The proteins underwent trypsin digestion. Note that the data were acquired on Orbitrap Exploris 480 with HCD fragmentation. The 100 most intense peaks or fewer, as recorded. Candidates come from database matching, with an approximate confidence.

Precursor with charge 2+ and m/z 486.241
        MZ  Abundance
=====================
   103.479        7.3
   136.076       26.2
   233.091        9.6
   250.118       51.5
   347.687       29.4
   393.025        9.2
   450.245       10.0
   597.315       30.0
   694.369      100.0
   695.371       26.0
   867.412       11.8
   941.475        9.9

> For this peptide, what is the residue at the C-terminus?
Arginine, R.

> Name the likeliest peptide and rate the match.
NYPFQFR
Chance of being right: 98%
Alternative assignments: none found

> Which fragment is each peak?
136.076: immonium Y
250.118: a2
347.687: y5(2+)
450.245: y3
597.315: y4
694.369: y5
695.371: y5 M+1

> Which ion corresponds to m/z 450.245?
At m/z 450.245: y3, corresponding to the last 3 residues (QFR), charge 1+.

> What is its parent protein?
choloylglycine hydrolase (CPZ25_011475, A0A4P9C8U8), residues 34 to 40.